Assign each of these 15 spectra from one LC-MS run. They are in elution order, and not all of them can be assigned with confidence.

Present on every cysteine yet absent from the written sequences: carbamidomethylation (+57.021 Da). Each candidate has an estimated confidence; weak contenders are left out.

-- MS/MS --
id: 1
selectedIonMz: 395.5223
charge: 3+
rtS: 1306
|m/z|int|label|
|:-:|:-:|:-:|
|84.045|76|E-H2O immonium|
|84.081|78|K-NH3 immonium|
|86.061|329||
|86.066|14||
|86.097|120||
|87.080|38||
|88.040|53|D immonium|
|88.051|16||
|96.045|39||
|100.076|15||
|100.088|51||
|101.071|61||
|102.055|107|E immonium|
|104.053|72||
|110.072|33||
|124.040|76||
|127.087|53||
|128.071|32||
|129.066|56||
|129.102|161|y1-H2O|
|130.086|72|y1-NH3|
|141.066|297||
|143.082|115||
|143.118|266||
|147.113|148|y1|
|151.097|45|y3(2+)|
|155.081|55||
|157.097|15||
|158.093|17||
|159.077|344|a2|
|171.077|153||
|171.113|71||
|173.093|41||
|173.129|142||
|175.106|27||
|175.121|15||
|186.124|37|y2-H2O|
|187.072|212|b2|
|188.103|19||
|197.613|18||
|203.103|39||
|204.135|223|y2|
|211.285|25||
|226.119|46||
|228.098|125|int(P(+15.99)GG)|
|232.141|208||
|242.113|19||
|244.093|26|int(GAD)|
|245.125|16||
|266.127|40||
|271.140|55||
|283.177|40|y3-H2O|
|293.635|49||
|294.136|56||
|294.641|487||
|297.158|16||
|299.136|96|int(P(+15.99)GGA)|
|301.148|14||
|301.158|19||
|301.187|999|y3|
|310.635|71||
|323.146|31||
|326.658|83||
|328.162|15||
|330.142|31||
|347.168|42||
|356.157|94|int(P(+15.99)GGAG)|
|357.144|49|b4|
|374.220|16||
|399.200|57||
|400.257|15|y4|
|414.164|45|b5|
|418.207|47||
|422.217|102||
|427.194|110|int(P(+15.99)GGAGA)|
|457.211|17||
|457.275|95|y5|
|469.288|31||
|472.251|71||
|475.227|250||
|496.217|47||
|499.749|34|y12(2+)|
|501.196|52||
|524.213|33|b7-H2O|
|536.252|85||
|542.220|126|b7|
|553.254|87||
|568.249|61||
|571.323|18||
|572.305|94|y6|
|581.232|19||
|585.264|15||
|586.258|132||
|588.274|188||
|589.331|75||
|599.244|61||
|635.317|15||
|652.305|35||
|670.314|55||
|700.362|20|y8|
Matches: {"GEP(+15.99)GGAGADGVPGK": 0.70}
Precursor neutral mass: 1183.545 Da

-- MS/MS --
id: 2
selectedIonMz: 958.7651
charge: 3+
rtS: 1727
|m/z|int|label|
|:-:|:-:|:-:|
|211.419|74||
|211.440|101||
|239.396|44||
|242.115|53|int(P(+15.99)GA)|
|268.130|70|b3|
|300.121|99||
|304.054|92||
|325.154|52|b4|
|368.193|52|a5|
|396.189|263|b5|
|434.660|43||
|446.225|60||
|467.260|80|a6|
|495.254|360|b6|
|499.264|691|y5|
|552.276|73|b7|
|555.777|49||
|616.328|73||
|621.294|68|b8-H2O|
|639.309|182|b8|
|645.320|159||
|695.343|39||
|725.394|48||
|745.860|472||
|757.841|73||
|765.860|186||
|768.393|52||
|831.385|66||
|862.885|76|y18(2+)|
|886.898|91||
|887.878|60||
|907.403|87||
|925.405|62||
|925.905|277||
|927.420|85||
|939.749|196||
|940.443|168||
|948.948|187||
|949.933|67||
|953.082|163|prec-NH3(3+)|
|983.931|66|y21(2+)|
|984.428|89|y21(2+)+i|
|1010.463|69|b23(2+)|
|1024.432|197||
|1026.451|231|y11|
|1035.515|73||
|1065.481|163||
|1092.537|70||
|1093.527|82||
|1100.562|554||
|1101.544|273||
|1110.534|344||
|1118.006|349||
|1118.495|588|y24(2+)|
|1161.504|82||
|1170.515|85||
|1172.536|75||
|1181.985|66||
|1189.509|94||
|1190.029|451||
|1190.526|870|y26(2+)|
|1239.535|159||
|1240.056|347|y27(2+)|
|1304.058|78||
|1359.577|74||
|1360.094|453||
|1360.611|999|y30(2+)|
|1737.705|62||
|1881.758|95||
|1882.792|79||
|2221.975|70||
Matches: {"GPP(+15.99)GAVGSP(+15.99)GVNGAP(+15.99)GEAGRDGNPGSDGPP(+15.99)GR": 0.35}
Precursor neutral mass: 2873.273 Da

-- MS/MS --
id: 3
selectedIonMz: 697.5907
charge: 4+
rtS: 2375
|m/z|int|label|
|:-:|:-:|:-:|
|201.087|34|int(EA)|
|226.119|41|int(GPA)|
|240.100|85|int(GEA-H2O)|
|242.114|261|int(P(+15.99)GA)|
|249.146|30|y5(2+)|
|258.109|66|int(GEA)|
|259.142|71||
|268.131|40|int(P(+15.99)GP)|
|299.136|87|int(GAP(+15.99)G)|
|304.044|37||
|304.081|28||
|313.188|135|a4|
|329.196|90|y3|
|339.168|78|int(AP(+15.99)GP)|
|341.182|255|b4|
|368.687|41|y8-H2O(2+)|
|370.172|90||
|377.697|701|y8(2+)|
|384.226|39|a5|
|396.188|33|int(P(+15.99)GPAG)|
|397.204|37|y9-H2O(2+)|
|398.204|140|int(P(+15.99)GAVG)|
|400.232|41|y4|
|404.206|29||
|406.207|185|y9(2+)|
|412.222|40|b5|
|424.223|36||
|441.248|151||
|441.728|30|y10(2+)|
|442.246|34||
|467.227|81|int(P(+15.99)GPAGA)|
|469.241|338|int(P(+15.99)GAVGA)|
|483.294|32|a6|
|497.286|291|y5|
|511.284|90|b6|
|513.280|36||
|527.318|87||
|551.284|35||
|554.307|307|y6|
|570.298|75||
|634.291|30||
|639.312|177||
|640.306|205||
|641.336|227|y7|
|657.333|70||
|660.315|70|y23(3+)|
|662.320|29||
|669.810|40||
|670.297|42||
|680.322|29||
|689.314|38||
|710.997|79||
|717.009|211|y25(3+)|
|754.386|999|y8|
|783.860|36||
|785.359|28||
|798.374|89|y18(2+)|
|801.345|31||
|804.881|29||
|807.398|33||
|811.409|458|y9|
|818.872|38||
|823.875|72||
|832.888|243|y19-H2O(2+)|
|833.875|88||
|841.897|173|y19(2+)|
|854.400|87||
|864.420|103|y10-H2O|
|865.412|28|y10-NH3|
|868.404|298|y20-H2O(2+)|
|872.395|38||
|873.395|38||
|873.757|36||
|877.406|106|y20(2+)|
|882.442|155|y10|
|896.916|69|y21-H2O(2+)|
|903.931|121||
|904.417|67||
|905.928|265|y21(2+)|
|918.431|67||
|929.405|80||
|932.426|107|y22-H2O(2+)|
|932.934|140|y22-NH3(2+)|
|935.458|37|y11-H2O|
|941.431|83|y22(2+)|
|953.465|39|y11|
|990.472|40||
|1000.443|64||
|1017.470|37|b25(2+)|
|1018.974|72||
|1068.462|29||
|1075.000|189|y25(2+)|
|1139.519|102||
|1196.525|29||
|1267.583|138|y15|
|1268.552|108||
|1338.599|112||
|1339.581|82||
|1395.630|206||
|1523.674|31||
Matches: {"GIP(+15.99)GAVGAP(+15.99)GPAGASGDRGEAGAAGP(+15.99)SGPAGPR": 0.60, "GIP(+15.99)GAVGAP(+15.99)GPAGASGDRGEAGAAGPSGP(+15.99)AGPR": 0.10}
The peaks do not settle the modification site.
Precursor neutral mass: 2786.334 Da

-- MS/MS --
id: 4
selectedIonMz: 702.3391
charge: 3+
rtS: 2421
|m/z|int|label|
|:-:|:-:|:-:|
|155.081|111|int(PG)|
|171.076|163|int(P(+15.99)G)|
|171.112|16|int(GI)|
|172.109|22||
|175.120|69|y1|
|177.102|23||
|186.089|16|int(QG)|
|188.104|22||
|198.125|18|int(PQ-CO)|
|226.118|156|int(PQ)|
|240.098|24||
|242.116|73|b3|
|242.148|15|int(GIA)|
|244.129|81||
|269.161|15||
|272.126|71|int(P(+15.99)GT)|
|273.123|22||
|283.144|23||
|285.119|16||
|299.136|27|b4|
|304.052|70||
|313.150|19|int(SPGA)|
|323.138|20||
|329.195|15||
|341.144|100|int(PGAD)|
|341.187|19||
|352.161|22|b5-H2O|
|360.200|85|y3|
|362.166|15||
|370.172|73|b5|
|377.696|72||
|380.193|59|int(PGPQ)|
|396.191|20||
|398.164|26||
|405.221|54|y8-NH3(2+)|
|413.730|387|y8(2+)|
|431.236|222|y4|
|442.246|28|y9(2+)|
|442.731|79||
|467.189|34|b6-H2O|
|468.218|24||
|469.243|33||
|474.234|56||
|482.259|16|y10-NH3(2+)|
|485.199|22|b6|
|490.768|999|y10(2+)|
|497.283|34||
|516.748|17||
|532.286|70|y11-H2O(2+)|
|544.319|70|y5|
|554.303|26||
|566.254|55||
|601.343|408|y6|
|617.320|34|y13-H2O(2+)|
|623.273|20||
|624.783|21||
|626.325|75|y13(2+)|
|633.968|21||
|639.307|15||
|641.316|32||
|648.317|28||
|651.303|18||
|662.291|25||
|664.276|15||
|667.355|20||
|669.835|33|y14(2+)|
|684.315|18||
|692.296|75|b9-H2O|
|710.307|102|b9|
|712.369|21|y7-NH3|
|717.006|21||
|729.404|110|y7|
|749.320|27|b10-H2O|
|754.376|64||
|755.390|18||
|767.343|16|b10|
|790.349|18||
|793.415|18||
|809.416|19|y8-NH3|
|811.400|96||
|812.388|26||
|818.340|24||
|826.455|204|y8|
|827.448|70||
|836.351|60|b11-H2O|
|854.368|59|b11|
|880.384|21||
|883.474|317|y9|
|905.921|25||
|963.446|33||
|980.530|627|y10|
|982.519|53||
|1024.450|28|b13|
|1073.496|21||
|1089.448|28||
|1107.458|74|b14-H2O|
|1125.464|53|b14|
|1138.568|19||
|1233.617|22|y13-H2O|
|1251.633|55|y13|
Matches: {"GSPGADGPAGSP(+15.99)GTPGPQGIAGQR": 0.70}
Precursor neutral mass: 2103.995 Da

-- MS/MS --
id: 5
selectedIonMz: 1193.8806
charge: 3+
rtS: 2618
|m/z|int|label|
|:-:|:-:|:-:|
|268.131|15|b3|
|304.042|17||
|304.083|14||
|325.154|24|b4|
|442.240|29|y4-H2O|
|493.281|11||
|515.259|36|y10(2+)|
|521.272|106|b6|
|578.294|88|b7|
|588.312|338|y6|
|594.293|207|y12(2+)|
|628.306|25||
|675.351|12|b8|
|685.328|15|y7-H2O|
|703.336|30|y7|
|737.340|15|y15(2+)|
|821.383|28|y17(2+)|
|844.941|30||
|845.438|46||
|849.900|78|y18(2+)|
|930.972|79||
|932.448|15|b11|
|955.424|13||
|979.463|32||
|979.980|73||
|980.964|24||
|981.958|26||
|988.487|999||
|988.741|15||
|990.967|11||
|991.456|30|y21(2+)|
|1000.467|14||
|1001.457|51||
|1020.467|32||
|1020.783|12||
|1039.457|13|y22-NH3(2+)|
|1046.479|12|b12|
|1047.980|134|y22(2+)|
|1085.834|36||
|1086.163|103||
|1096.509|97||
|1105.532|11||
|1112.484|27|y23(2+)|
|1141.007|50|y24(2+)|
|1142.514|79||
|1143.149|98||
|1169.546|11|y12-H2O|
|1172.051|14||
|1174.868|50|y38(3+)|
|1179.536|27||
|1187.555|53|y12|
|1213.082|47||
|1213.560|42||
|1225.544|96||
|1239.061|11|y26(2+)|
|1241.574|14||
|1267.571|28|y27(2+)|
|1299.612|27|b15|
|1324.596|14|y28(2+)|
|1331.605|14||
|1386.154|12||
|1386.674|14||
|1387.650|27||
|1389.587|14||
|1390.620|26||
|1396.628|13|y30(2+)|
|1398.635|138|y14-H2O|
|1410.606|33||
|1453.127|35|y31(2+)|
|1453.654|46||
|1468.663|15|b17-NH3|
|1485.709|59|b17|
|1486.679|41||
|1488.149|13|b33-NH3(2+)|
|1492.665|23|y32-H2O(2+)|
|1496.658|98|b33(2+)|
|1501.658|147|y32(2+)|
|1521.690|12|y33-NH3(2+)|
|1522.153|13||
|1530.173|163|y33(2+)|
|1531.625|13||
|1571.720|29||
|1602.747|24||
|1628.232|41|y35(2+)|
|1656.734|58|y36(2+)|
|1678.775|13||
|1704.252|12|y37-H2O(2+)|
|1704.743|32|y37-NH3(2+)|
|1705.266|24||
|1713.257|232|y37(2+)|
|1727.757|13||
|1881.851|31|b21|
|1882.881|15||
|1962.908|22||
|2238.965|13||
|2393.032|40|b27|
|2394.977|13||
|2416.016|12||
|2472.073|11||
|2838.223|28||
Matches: {"GPP(+15.99)GPVGPP(+15.99)GSNGPVGEP(+15.99)GPEGPAGNDGTP(+15.99)GRDGAVGER": 0.70}
Precursor neutral mass: 3578.620 Da

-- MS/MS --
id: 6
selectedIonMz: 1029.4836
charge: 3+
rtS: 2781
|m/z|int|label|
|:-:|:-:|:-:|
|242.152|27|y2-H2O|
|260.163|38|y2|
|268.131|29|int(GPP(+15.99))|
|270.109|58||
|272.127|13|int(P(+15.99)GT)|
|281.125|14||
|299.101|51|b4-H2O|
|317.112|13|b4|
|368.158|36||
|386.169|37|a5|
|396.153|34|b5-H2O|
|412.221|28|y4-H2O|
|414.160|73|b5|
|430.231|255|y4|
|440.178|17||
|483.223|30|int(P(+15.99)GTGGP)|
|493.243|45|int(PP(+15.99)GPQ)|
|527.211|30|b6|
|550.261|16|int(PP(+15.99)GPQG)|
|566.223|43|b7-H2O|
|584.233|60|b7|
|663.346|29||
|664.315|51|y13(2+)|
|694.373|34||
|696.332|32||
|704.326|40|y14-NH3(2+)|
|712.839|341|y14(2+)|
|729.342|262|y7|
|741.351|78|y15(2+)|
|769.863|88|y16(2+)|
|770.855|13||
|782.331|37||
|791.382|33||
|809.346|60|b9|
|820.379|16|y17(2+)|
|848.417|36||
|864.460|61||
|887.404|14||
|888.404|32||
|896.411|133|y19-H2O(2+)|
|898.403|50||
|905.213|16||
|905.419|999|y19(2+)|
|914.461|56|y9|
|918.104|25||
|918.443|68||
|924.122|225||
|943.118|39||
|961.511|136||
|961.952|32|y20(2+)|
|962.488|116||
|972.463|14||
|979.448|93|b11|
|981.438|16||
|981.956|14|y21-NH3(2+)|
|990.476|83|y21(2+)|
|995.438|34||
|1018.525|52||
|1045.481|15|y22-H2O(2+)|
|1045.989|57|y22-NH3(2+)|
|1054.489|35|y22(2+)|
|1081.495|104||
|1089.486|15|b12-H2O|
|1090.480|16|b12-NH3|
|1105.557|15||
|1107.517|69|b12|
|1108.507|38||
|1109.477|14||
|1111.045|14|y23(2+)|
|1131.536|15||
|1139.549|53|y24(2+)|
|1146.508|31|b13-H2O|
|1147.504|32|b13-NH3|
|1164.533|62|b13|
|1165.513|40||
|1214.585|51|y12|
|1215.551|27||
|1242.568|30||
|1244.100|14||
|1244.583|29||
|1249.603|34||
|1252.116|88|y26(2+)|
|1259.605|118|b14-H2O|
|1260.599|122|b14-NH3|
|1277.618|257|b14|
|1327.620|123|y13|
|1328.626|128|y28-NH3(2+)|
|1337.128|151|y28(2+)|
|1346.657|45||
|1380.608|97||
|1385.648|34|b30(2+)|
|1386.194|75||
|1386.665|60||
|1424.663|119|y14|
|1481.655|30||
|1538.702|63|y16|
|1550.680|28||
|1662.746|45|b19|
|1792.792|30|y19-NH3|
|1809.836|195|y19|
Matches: {"GDSGPP(+15.99)GPQGLQGIP(+15.99)GTGGPP(+15.99)GENGKP(+15.99)GEP(+15.99)GP(+15.99)K": 0.75}
Precursor neutral mass: 3085.429 Da

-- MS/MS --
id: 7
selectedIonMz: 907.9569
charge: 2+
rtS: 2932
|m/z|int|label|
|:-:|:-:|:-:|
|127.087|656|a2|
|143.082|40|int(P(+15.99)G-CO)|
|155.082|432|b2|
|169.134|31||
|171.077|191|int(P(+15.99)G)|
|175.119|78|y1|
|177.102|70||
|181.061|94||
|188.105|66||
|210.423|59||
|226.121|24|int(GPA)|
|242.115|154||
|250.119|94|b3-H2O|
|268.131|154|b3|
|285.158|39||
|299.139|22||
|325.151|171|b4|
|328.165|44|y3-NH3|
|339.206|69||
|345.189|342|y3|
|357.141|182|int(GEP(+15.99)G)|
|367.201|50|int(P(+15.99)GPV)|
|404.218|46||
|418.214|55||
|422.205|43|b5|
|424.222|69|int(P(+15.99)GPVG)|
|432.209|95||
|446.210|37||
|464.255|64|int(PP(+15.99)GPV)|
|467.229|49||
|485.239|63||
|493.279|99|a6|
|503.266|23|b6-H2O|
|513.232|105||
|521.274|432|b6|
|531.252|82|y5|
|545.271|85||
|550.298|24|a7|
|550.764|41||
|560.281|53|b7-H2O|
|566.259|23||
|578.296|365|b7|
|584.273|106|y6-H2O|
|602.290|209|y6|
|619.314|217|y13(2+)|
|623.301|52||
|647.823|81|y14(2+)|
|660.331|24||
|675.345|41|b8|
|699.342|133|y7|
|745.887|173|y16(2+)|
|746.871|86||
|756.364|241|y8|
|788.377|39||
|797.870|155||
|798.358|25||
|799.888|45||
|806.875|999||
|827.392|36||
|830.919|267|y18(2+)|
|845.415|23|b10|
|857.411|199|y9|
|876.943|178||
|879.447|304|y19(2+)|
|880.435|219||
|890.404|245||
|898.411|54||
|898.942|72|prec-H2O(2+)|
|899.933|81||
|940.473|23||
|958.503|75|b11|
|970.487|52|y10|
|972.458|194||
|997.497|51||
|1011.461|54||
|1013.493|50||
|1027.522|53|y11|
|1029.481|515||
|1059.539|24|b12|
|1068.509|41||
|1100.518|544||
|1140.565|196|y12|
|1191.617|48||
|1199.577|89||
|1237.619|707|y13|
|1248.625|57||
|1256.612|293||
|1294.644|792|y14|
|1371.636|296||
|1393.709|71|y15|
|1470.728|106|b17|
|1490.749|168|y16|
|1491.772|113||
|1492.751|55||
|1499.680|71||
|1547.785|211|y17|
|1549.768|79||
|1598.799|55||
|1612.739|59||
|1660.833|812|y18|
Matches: {"GPP(+15.99)GPVGPP(+15.99)GLTGPAGEP(+15.99)GR": 0.75}
Precursor neutral mass: 1813.899 Da

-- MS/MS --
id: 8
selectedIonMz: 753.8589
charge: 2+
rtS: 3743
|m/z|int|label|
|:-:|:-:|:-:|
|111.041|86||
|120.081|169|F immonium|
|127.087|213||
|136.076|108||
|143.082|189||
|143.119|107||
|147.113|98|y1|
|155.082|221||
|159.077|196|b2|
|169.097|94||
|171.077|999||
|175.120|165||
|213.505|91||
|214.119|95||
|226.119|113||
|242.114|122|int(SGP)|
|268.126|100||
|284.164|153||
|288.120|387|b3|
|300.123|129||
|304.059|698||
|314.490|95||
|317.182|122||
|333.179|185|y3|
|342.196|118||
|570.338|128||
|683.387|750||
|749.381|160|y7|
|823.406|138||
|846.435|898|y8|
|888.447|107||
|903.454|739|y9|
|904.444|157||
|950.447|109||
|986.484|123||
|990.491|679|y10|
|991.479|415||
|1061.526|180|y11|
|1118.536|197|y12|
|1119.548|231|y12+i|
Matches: {"TGETGASGPP(+15.99)GFVGEK": 0.70}
Precursor neutral mass: 1505.703 Da

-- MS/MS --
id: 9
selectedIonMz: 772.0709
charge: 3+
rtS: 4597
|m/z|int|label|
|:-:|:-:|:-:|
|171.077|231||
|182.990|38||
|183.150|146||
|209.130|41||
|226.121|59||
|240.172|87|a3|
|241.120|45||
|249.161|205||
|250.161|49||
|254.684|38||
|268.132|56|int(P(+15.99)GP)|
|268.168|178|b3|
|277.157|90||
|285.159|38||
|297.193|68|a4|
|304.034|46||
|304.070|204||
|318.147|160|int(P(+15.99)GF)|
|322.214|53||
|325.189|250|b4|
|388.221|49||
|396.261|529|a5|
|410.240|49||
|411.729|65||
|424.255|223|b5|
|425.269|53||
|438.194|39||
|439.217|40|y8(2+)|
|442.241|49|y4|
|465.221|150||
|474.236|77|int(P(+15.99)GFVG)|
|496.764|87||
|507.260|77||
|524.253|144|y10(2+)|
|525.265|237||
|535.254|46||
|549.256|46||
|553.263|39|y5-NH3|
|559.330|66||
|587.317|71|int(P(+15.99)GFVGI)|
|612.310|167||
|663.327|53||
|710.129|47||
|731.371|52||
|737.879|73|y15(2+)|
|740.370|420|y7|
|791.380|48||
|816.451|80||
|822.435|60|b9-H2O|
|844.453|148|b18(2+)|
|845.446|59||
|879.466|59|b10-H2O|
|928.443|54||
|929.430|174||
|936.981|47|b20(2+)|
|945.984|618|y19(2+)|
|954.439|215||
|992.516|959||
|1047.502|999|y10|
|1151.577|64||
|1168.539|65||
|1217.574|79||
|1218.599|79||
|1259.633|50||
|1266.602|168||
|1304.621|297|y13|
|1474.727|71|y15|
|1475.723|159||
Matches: {"GPIGVP(+15.99)GFVGISGIP(+15.99)GHP(+15.99)GQP(+15.99)GPR": 0.35}
Precursor neutral mass: 2313.191 Da

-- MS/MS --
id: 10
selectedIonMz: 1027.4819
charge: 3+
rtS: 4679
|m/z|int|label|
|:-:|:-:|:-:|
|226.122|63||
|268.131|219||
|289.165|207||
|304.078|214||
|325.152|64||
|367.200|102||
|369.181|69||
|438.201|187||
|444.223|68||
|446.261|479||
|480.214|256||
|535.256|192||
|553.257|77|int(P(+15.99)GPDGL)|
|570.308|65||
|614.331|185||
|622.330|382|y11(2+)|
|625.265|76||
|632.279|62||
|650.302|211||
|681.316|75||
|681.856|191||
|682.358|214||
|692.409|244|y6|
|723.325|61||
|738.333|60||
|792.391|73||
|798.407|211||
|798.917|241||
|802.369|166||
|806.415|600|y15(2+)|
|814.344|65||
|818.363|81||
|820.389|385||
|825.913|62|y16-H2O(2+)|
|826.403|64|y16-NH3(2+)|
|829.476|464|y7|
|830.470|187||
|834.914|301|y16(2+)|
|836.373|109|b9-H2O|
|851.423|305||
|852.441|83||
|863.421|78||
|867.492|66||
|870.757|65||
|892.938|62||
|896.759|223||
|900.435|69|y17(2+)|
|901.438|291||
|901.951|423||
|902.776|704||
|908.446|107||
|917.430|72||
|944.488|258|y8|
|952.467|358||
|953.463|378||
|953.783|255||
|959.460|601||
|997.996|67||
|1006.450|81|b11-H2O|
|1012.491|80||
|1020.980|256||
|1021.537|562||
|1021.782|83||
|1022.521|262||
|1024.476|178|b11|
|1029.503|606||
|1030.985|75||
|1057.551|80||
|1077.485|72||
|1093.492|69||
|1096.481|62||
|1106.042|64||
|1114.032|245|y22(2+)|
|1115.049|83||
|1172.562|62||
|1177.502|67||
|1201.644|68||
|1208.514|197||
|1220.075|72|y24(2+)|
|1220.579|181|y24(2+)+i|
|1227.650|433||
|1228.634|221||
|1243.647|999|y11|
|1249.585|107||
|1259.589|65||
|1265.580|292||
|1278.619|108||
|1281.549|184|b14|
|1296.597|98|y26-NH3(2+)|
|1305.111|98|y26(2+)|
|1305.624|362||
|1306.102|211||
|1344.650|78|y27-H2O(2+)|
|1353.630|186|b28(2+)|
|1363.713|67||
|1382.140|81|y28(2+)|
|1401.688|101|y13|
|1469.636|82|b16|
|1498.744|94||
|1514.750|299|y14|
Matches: {"GFP(+15.99)GPP(+15.99)GPDGLP(+15.99)GSMGPP(+15.99)GTP(+15.99)SVDHGFLVTR": 0.60, "GFP(+15.99)GPP(+15.99)GPDGLPGSM(+15.99)GPP(+15.99)GTP(+15.99)SVDHGFLVTR": 0.05}
The peaks do not settle the modification site.
Precursor neutral mass: 3079.424 Da

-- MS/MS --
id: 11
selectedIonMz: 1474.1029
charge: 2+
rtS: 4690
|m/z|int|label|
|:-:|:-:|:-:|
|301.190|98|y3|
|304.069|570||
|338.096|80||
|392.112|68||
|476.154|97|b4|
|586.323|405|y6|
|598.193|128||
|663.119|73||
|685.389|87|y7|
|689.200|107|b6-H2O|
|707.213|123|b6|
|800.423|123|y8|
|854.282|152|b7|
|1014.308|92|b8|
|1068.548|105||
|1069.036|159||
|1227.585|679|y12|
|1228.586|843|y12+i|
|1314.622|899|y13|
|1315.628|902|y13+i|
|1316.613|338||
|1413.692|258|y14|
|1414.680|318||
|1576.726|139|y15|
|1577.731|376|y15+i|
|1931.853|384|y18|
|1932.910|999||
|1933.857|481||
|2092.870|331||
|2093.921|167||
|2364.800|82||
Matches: {"EGECCAFCPEEYVSPNSEDVGVEGPK via the M+2 peak": 0.90}
Monoisotopic mass: 2944.1837 Da
Share of listed intensity explained: 60%
Bonds covered: 12 of 25
Precursor neutral mass: 2946.191 Da (M+2 peak)

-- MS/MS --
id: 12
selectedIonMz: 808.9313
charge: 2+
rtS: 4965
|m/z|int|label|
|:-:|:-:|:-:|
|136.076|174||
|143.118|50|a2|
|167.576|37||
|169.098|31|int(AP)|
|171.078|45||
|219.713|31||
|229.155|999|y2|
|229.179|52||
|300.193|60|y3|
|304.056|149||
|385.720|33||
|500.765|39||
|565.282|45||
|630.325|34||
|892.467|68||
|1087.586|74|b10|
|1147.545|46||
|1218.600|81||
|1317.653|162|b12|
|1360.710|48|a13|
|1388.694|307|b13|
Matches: {"VAPEEHPTLLTEAPL": 0.60}
Precursor neutral mass: 1615.848 Da

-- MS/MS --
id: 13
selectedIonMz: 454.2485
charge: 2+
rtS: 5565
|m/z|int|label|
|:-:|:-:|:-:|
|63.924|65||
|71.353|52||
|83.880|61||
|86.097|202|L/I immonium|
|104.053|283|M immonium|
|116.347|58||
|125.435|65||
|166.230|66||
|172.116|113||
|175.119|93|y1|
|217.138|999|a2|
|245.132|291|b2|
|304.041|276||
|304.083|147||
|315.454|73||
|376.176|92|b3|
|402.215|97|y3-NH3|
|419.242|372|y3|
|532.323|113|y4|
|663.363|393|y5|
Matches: {"MLMLPFR": 0.95}
Monoisotopic mass: 906.4820 Da
Mass error: +0.5 ppm
Share of listed intensity explained: 75%
Bonds covered: 4 of 6
Precursor neutral mass: 906.482 Da

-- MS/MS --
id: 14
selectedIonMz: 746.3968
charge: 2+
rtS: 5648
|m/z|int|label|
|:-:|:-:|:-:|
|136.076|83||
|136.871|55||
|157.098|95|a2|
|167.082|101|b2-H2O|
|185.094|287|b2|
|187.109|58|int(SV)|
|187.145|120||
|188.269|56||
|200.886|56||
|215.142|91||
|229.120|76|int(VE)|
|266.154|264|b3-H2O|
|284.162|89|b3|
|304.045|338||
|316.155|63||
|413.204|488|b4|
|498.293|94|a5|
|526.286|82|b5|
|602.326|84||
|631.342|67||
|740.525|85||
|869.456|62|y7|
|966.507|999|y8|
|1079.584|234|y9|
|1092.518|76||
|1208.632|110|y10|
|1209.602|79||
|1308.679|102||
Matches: {"PSVELPFNTFNVK": 0.90}
Monoisotopic mass: 1490.7769 Da
Mass error: +1.4 ppm
Share of listed intensity explained: 69%
Bonds covered: 5 of 12
Precursor neutral mass: 1490.779 Da

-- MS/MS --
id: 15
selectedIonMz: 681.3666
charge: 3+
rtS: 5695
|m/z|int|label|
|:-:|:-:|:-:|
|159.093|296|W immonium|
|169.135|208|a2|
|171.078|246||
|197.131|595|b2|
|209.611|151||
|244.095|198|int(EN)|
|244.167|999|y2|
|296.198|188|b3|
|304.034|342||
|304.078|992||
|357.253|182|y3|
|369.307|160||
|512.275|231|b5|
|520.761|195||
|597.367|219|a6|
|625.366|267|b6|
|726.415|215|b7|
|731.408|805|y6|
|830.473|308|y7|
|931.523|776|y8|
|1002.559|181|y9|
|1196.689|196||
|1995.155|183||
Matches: {"PVVTDITENAATVSWTLPK": 0.99}
Monoisotopic mass: 2041.0732 Da
Mass error: +2.3 ppm
Share of listed intensity explained: 70%
Bonds covered: 11 of 18
Precursor neutral mass: 2041.078 Da

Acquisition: Sample species: Mus musculus. The study asks how internal organs heal injuries, tracing preexisting extracellular matrix labeled with NHS-biotin (EZ-LINK) on the mesothelial surface of peritoneum, liver and cecum. Twenty-four hours after injury at a site distant from the label, labeled matrix from the original patch and from the wound was pulled down and analysed by proteomics to compare organ-specific matrix composition. Experimental condition: strain: C57BL/6J; genotype: wild type; material: peritoneum; site: original labeled patch; treatment: surface matrix labeling with NHS-biotin and distant injury; time: 24 hours post injury; extract: streptavidin pulldown of biotin-labeled matrix. Digest: trypsin. Acquisition: HCD on Q Exactive HF.